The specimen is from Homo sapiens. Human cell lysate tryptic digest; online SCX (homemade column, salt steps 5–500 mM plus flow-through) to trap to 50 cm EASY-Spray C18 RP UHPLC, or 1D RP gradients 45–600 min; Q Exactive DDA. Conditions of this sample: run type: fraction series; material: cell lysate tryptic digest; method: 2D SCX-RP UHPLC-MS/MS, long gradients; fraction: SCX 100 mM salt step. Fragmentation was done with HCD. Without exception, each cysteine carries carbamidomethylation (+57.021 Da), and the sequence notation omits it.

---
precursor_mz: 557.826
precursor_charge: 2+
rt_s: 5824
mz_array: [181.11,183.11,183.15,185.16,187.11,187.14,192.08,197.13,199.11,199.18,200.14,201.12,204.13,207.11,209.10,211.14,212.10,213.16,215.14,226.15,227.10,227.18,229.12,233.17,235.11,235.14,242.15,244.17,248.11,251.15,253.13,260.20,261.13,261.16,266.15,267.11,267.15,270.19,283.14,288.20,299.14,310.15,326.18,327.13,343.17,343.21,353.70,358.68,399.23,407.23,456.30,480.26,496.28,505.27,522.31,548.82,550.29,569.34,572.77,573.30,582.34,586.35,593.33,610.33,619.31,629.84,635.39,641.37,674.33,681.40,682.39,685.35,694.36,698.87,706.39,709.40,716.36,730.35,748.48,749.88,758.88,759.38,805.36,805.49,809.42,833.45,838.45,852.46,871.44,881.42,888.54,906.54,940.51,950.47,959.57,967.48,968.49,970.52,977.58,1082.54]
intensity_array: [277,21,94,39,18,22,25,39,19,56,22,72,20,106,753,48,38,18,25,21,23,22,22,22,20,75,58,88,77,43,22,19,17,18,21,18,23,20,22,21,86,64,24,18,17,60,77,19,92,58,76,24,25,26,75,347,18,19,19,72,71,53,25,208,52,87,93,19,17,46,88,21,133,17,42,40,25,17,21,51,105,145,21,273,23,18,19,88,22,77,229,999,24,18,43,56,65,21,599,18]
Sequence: HATGLLSFIR
Probability: 99%
Other contenders: none close
Modifications: none
Formula: C51H83N15O13
Calculated mass: 1113.6295 Da
Matched intensity: 56%
Protein: Receptor-type tyrosine-protein phosphatase kappa (PTPRK, Q15262)
Position in protein: 1056-1065
Observed mass: 1113.637 Da
Order not fixed by the main ion series: S7-F8, I9-R10
Identified fragments: 181.11 = a2; 183.11 = int(LS-H2O); 199.18 = int(LL-CO); 201.12 = int(LS); 207.11 = int(SF-CO); 209.10 = b2; 227.18 = int(LL); 233.17 = int(FI-CO); 235.11 = int(SF); 261.16 = int(FI); 270.19 = y2-H2O; 288.20 = y2; 310.15 = b3; 480.26 = b5; 505.27 = y4-NH3; 522.31 = y4; 548.82 = prec-H2O++; 593.33 = b6; 635.39 = y5; 748.48 = y6; 805.49 = y7; 809.42 = b8-H2O; 888.54 = y8-H2O; 906.54 = y8; 959.57 = y9-H2O; 977.58 = y9